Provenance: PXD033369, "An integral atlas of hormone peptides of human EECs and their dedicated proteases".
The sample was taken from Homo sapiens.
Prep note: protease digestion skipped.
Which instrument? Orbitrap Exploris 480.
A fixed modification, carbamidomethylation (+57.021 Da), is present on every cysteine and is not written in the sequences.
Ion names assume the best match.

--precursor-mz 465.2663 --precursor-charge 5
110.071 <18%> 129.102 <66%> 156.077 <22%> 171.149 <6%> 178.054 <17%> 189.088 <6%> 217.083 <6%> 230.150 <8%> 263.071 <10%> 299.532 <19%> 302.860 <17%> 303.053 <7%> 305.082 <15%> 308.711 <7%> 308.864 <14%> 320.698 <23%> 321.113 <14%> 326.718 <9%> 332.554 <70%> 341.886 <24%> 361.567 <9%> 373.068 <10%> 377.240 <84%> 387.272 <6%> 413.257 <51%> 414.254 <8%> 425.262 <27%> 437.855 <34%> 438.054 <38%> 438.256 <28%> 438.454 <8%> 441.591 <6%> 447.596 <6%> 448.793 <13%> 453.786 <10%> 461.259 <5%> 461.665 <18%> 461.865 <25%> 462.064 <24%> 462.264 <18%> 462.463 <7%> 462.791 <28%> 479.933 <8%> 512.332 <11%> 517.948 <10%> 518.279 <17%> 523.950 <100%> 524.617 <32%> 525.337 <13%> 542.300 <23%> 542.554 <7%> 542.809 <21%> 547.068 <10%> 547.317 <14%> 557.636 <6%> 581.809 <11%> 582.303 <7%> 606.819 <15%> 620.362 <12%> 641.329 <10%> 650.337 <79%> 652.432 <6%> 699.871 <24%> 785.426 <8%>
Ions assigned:
b14+++	523.950
y6++	377.240
y11++	650.337
b7++	413.257
b8++	462.791
y3+	425.262
p-NH3^5	461.865
p-NH3^5 isotope	462.064
b9+++	341.886
y12++	699.871
b5++	320.698
y9++	542.300
y1+	156.077
p-H2O^5	461.665
p-NH3^5 2nd isotope	462.264
imm H	110.071
y10++	606.819
b8+++	308.864
b11++	620.362
b8-H2O++	453.786
y11-H2O++	641.329
y5++	326.718
int. TK	230.150
b14++	785.426
p-NH3^5 3rd isotope	462.463
b15+++	557.636
b12+++	447.596
y5+	652.432
int. SE	217.083
int. SE-CO	189.088
Putative peptide: RRIVDGKVVSETNDTKVLRH (0.99)
Mods: none | Matched intensity: 55% | Backbone bonds with an ion: 11 of 19 | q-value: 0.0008 | Source protein: Keratin, type I cytoskeletal 18 (KRT18, P05783) | Residues: 411-430 | Precursor neutral mass: 2321.295 Da | Order not shown by the fragments: R1-D5, G6-K7, N13-D14, K16-V17, L18-R19